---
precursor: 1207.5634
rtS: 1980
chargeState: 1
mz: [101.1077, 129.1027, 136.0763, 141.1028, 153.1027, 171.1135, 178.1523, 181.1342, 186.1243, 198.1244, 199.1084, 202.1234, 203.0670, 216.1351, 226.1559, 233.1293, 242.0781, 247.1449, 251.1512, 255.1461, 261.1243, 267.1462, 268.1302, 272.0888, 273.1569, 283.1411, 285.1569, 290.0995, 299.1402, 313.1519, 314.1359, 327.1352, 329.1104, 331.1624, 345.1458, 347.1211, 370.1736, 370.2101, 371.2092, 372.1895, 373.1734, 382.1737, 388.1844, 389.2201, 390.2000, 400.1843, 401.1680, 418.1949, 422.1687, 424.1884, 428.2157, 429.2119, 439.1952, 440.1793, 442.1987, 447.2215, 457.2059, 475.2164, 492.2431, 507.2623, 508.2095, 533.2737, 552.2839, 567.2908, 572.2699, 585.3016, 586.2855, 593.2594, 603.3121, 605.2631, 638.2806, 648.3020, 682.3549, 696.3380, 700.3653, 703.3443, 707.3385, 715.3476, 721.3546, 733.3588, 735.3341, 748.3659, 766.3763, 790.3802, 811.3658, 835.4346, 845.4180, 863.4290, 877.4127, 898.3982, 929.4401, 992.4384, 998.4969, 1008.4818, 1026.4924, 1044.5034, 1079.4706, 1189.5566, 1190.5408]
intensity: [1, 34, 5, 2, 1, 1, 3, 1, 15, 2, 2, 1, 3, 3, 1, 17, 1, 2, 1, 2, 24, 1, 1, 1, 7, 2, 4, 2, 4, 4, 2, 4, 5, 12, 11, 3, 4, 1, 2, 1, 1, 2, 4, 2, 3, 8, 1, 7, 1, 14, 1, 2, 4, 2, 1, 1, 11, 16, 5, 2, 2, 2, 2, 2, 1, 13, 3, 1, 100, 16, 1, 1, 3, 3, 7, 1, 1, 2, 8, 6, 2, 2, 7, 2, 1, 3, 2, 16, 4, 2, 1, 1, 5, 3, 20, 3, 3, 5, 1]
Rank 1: KSDSGKPYYY
Assignment confidence: 99%
Mods: none
Elemental formula: C56H78N12O18
Calculated mass: 1206.5557 Da
Intensity explained: 71%
Organism: Homo sapiens
Order taken from the database: none
Peak identities: 345.1458 -> y2 | 508.2095 -> y3 | 605.2631 -> y4 | 733.3588 -> y5 | 790.3802 -> y6 | 877.4127 -> y7 | 992.4384 -> y8 | 1079.4706 -> y9 | 216.1351 -> b2 | 331.1624 -> b3 | 418.1949 -> b4 | 475.2164 -> b5 | 603.3121 -> b6 | 700.3653 -> b7 | 863.4290 -> b8 | 1026.4924 -> b9 | 327.1352 -> y2-H2O | 457.2059 -> b5-H2O | 585.3016 -> b6-H2O | 586.2855 -> b6-NH3 | 682.3549 -> b7-H2O | 845.4180 -> b8-H2O | 1008.4818 -> b9-H2O | 101.1077 -> a1 | 390.2000 -> a4 | 447.2215 -> a5 | 835.4346 -> a8 | 998.4969 -> a9 | 1189.5566 -> parent-H2O | 1190.5408 -> parent-NH3 | 186.1243 -> int(GK) | 203.0670 -> int(SD) | 226.1559 -> int(KP) | 233.1293 -> int(PY-CO) | 255.1461 -> int(SGK-H2O) | 261.1243 -> int(PY) | 272.0888 -> int(SDS-H2O) | 273.1569 -> int(SGK) | 290.0995 -> int(SDS) | 347.1211 -> int(SDSG) | 370.2101 -> int(SGKP) | 388.1844 -> int(DSGK) | 389.2201 -> int(KPY) | 424.1884 -> int(PYY) | 552.2839 -> int(KPYY) | 136.0763 -> imm(Y)

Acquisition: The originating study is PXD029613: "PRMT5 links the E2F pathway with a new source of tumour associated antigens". The material is from Homo sapiens. Experimental condition: strain: HCT116; material: colon cancer cells. Digestion enzyme: none used. The experiment used Orbitrap Fusion Lumos as its mass spectrometer.